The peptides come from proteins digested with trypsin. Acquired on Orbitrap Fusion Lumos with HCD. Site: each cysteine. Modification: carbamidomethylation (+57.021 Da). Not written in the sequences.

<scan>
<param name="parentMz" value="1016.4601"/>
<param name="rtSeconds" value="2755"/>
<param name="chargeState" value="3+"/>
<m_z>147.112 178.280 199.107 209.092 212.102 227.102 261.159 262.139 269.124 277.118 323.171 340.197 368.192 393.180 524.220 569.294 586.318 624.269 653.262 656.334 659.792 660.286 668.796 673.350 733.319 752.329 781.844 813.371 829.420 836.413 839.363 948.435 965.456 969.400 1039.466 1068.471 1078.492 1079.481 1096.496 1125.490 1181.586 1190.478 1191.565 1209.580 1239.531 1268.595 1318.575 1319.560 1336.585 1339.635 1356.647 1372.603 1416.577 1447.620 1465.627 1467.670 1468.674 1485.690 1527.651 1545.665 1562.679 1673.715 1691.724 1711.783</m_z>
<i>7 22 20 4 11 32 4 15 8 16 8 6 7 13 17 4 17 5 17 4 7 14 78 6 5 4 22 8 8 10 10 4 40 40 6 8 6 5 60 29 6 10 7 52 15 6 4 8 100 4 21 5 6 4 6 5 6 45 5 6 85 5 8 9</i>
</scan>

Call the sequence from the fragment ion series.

Precursor m/z 1016.4601, charge 3+, neutral mass 3046.358 Da.

In the y series, reading runs from the C-terminus and begins at water plus a proton (19.018):
y1 147.112: +128.094 = K
y2 262.139: +115.027 = D
y3 393.180: +131.041 = M
y? 969.400: +576.220 = a stretch that the mass alone does not identify
y? 1068.471: +99.071 = V
y? 1125.490: +57.019 = G
y? 1239.531: +114.041 = N
y? 1336.585: +97.054 = P
y? 1465.627: +129.042 = E
y? 1562.679: +97.052 = P
y? 1691.724: +129.045 = E
Delta mass, final y ion to intact peptide (MH+): 1355.64 = a stretch that the mass alone does not identify

In the b series, reading runs from the N-terminus and begins at a proton (1.007):
b? 586.318: +585.311 = a stretch that the mass alone does not identify
b? 673.350: +87.032 = S
b? 836.413: +163.063 = Y
b? 965.456: +129.043 = E
b? 1096.496: +131.040 = M
b? 1209.580: +113.084 = L/I
b? 1356.647: +147.067 = F
b? 1485.690: +129.043 = E
b? 1711.783: +226.093 = perhaps E + P (order unknown)

Putting the steps together: <gap 585.311>SYEMLFEPEPNGV<gap 576.220>MDK. This is not a full sequence. Mass does not tell L from I, so L stands for either.

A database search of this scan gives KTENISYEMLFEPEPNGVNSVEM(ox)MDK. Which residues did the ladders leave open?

KTENI weighs 585.312, for the gap of 585.311.
NSVEM(ox) weighs 576.221, for the gap of 576.220.
Its calculated mass is 3046.361 Da, and the precursor gives 3046.358.

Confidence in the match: 98%
Ions assigned: 147.11 y1; 199.11 int(EP-28); 209.09 int(EP-18); 212.10 int(PN); 227.10 int(EP); 261.16 int(LF); 262.14 y2; 269.12 int(PNG); 277.12 int(FE); 368.19 int(PNGV); 393.18 y3; 569.29 b5-17; 586.32 b5; 659.79 y12-18(2+); 660.29 y12-17(2+); 668.80 y12(2+); 673.35 b6; 733.32 y13(2+); 781.84 y14(2+); 836.41 b7; 948.44 b8-17; 965.46 b8; 969.40 y8; 1068.47 y9; 1078.49 b9-18; 1096.50 b9; 1125.49 y10; 1181.59 a10; 1191.57 b10-18; 1209.58 b10; 1239.53 y11; 1318.58 y12-18; 1319.56 y12-17; 1336.59 y12; 1356.65 b11; 1447.62 y13-18; 1465.63 y13; 1467.67 b12-18; 1468.67 b12-17; 1485.69 b12; 1545.67 y14-17; 1562.68 y14; 1673.72 y15-18; 1691.72 y15; 1711.78 b14